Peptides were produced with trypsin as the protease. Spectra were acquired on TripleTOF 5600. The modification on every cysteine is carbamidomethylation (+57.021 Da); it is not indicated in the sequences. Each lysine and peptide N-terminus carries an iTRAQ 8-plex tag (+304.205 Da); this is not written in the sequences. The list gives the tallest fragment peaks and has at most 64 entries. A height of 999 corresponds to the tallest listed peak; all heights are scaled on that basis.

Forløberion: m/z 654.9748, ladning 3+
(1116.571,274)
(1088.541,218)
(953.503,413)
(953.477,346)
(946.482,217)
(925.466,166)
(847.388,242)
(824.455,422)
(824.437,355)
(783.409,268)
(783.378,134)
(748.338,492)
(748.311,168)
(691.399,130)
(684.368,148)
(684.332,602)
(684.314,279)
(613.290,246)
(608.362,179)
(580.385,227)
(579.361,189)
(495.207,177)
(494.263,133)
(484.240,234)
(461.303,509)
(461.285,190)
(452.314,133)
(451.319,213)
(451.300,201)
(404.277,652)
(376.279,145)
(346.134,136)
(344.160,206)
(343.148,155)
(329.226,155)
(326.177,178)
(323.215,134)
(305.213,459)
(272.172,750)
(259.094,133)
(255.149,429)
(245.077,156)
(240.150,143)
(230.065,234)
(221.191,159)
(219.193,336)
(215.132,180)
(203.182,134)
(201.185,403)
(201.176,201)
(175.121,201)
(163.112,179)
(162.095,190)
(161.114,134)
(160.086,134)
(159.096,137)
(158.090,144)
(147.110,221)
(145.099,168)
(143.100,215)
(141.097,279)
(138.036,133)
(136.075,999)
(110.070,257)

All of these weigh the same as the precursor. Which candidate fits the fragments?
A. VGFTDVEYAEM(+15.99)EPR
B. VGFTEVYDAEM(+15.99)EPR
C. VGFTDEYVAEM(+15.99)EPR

Answer: C
Matching the b and y ions to the spectrum gives 7 for A, 6 for B and 10 for C.

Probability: 0.99
Marked peaks:
mz,ion
136.075,Y immonium
158.090,y_1-NH3
175.121,y_1
255.149,y_2-NH3
272.172,y_2
305.213,tag ion
376.279,a_1
404.277,b_1
461.303,b_2
580.385,a_3
608.362,b_3
613.290,y_5-CH4SO
684.332,y_6-CH4SO
691.399,b_4-H2O
748.338,y_6
824.437,b_5
847.388,y_7
953.477,b_6
1116.571,b_7